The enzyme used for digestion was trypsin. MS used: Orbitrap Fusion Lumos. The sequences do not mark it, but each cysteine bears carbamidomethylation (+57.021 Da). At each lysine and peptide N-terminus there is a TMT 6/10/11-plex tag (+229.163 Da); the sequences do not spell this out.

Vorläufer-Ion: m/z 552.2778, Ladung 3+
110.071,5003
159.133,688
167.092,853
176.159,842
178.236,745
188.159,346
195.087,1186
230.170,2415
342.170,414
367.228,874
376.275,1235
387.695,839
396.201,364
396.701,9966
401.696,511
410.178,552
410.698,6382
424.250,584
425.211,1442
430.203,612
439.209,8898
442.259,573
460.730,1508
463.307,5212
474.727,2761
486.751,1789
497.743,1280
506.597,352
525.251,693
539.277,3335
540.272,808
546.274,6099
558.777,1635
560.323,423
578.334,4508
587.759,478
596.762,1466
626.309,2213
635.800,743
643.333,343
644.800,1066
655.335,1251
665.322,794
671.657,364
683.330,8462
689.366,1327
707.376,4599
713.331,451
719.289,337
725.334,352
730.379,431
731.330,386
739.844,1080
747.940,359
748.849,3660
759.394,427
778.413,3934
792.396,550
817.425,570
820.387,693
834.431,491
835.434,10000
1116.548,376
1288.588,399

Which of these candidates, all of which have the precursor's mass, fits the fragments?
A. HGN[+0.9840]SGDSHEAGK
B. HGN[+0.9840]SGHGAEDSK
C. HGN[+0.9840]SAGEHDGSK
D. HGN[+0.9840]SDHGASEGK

HGN[+0.9840]SGHGAEDSK, option B. Per candidate, the matched b and y ions number 12 for A, 22 for B, 11 for C and 9 for D.

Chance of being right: 99%
Assigned peaks: 376.275 (y1); 463.307 (y2); 578.334 (y3); 707.376 (y4); 778.413 (y5); 835.434 (y6); 486.751 (y7++); 1116.548 (y9); 558.777 (y9++); 1288.588 (y11); 644.800 (y11++); 367.228 (b1); 424.250 (b2); 539.277 (b3); 626.309 (b4); 683.330 (b5); 342.170 (b5++); 820.387 (b6); 410.698 (b6++); 439.209 (b7++); 474.727 (b8++); 596.762 (b10++); 560.323 (y3-H2O); 689.366 (y4-H2O); 817.425 (y6-H2O); 635.800 (y11-H2O++); 665.322 (b5-H2O); 401.696 (b6-H2O++); 430.203 (b7-H2O++); 587.759 (b10-H2O++); 655.335 (a5); 792.396 (a6); 546.274 (precursor-H2O+++); 167.092 (int(GH-CO)); 195.087 (int(GH)); 110.071 (immonium H); 230.170 (cleaved tag)